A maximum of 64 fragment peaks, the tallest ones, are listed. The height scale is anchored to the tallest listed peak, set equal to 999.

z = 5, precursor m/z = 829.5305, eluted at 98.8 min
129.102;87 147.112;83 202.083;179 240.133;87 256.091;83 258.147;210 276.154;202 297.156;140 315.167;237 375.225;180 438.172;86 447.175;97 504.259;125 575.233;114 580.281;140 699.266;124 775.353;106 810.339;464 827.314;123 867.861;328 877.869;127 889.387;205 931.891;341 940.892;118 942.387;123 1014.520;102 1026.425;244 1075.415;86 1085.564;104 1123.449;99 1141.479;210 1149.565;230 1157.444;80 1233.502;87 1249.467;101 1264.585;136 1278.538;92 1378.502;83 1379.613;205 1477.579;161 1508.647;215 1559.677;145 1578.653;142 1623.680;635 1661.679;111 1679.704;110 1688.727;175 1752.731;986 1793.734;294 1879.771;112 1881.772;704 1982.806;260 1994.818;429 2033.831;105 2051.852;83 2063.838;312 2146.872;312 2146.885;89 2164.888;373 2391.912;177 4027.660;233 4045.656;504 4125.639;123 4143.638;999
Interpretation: NSIAGHGHDHDHGQDTGGSNS[Phospho]TEEDEDDAAM[Oxidation]REAEVEK (confidence 75%); NSIAGHGHDHDHGQDTGGSNST[Phospho]EEDEDDAAM[Oxidation]REAEVEK (confidence 20%)
Observed mass: 4142.616 Da
Ions assigned (top candidate): parent (4143.638) | y15 (1752.731) | y16 (1881.772) | y14 (1623.680) | b20 (1994.818) | b22-H3PO4 (2164.888) | b19-H2O^2+ (931.891) | y15-H2O^2+ (867.861) | b21-H3PO4 (2063.838) | b18 (1793.734) | y17 (1982.806) | y18-H3PO4^2+ (1026.425) | b3 (315.167) | y10 (1149.565) | y13 (1508.647) | b11 (1141.479) | y2-H2O (258.147) | b9 (889.387) | y12 (1379.613) | y2 (276.154) | y3 (375.225) | b2 (202.083) | b23 (2391.912) | y15-CH4SO (1688.727) | y14-CH4SO (1559.677) | b15 (1578.653) | b3-H2O (297.156) | b6 (580.281) | y11 (1264.585) | y4 (504.259) | b19^2+ (940.892) | b16-H2O (1661.679) | b16 (1679.704) | y10-CH4SO (1085.564) | y9-CH4SO (1014.520) | b11-H2O (1123.449) | internal HGHD (447.175) | b12 (1278.538) | y1-H2O (129.102) | y18^2+ (1075.415) | internal DHGQ (438.172) | y18-H3PO4 (2051.852) | y1 (147.112)

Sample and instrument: Embryos from imbibed half-grains were extracted in 8 M urea, digested with Lys-C and trypsin, and SDB-XC desalted. Phosphopeptides were enriched by HAMMOC titania tips and analysed by LC-MS/MS on a TripleTOF 5600. Sample conditions: organism: Hordeum vulgare; strain: Golden Promise; material: embryo; extract: phosphopeptide enrichment (HAMMOC, titania). The peptides result from digestion with trypsin. Note that the instrument was TripleTOF 5600.